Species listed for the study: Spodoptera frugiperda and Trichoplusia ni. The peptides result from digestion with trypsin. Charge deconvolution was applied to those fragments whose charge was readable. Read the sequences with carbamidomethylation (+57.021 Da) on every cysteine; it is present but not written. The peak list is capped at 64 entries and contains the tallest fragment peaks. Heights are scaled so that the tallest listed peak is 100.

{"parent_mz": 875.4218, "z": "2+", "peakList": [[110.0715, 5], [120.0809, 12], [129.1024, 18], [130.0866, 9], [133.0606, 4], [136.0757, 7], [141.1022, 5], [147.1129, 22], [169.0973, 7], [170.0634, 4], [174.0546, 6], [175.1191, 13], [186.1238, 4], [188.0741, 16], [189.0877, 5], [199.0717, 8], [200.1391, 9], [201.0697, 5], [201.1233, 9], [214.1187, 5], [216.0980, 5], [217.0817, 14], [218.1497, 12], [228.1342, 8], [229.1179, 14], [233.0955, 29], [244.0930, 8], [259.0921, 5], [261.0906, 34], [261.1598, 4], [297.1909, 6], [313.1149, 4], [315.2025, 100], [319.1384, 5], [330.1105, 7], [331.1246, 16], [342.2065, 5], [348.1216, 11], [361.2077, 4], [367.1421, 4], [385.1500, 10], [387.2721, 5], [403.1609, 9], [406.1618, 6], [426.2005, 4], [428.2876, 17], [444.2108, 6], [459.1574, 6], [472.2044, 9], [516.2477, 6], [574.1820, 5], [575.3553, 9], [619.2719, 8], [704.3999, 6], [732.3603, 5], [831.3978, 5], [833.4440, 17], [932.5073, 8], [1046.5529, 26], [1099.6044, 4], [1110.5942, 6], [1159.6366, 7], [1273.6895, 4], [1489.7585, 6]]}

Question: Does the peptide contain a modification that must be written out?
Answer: No.

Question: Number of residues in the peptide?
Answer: Residue count: 15.

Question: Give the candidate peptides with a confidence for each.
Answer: MESENINVEEFLPAK 99%

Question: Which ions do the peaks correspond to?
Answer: {"147.11": "y1", "218.15": "y2", "315.20": "y3", "428.29": "y4", "575.36": "y5", "704.40": "y6", "833.44": "y7", "932.51": "y8", "1046.55": "y9", "1159.64": "y10", "1273.69": "y11", "1489.76": "y13", "261.09": "b2", "348.12": "b3", "129.10": "y1-H2O", "130.09": "y1-NH3", "200.14": "y2-H2O", "201.12": "y2-NH3", "297.19": "y3-H2O", "330.11": "b3-H2O", "459.16": "b4-H2O", "574.18": "b5-NH3", "233.10": "a2", "141.10": "internal-PA-CO", "169.10": "internal-PA", "186.12": "internal-NV-CO", "189.09": "internal-ES-CO", "199.07": "internal-ES-H2O", "214.12": "internal-NV", "216.10": "internal-EN-CO", "217.08": "internal-ES", "228.13": "internal-NI", "229.12": "internal-VE", "244.09": "internal-EN", "259.09": "internal-EE", "261.16": "internal-FL", "313.11": "internal-SEN-H2O", "331.12": "internal-SEN", "406.16": "internal-EEF", "444.21": "internal-SENI", "472.20": "internal-NVEE", "120.08": "imm. F"}